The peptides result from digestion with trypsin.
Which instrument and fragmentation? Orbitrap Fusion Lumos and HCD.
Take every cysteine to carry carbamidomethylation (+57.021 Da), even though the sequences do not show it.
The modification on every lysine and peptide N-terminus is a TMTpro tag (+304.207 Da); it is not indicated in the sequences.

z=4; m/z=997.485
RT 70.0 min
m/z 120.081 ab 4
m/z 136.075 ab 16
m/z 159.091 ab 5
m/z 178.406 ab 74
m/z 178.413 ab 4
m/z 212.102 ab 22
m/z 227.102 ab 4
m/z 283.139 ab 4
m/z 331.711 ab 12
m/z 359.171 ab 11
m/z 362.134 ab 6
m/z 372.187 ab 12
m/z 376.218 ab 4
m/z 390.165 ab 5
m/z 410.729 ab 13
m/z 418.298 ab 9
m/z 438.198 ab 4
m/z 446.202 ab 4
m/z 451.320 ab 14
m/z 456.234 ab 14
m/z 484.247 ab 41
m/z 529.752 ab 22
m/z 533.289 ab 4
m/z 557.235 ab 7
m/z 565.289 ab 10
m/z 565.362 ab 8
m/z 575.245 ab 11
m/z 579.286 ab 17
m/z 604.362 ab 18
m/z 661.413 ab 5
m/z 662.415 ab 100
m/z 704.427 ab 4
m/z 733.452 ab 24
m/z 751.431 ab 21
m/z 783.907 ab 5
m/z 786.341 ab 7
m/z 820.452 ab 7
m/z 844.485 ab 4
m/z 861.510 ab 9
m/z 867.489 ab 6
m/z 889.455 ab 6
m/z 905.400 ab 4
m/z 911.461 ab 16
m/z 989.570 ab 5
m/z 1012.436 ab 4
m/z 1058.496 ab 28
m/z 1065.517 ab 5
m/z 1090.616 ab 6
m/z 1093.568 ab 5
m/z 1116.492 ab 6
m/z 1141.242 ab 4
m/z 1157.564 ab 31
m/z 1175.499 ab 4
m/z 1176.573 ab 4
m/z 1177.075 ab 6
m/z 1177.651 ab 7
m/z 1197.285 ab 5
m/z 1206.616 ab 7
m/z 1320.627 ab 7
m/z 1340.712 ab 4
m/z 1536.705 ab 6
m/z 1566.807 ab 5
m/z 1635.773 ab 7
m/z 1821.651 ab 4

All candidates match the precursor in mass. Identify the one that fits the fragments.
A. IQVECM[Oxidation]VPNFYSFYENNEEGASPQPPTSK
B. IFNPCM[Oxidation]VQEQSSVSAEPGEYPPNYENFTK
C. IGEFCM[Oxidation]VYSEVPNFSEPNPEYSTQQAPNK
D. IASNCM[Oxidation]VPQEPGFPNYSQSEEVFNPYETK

C, i.e. IGEFCM[Oxidation]VYSEVPNFSEPNPEYSTQQAPNK. Count of matched b and y ions: 2 for A, 3 for B, 23 for C and 3 for D.

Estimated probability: 99%
Assignments: 120.081 is imm(F); 136.075 is imm(Y); 212.102 is int(PN); 227.102 is int(EP); 283.139 is int(APN); 331.711 is y3++; 359.171 is int(PNF); 390.165 is int(PEY); 418.298 is b1+; 438.198 is int(EPNP); 446.202 is int(PNFS); 451.320 is y1+; 565.362 is y2+; 575.245 is int(PNFSE); 604.362 is b3+; 662.415 is y3+; 733.452 is y4+; 751.431 is b4+; 783.907 is y11++; 844.485 is y5-NH3+; 861.510 is y5+; 889.455 is y13++; 911.461 is b5+; 989.570 is y6+; 1058.496 is b6+; 1090.616 is y7+; 1093.568 is b7-CH4SO+; 1157.564 is b7+; 1176.573 is y18++; 1177.075 is y18++ isotope; 1177.651 is y8+; 1320.627 is b8+; 1340.712 is y9+; 1536.705 is b10+; 1566.807 is y11+; 1635.773 is b11+